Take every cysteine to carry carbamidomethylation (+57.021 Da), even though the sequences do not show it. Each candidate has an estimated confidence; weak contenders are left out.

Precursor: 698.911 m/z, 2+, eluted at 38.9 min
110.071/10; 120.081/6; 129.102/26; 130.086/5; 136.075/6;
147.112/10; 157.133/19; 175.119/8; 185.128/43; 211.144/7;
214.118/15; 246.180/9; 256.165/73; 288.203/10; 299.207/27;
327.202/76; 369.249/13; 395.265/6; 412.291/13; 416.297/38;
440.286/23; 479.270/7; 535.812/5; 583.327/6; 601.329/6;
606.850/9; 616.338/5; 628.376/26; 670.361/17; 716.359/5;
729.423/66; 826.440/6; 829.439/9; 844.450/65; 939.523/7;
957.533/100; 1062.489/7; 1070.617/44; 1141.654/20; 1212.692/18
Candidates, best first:
1. IAAAILN[Deamidated]TPDLRK (99%)
Modifications: deamidation on N7; Elemental formula: C62H109N17O19; Explained intensity: 87%; Protein match: Aspartate aminotransferase, mitochondrial (GOT2, P00505); Protein positions: 326-338; Taxon: Homo sapiens; Measured neutral mass: 1395.807 Da
Ion assignments: y1-H2O at 129.102, y1-NH3 at 130.086, y1 at 147.112, a2 at 157.133, b2 at 185.128, int(AAA) at 214.118, b3 at 256.165, a4 at 299.207, b4 at 327.202, int(AAIL) at 369.249, a5 at 412.291, y3 at 416.297, b5 at 440.286, y8 2+ at 479.270, y9 2+ at 535.812, y11 2+ at 606.850, y5 at 628.376, y6 at 729.423, y7-H2O at 826.440, y7 at 844.450, y8-H2O at 939.523, y8 at 957.533, y9 at 1070.617, y10 at 1141.654, y11 at 1212.692

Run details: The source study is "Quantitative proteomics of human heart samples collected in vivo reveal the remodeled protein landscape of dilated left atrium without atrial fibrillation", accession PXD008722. The sample was taken from Homo sapiens. Sample details: material: right atrium biopsy; clinical group: mitral valve regurgitation; fraction: 12. The peptides come from proteins digested with trypsin. The instrument in this experiment was Q Exactive; ions were fragmented by HCD.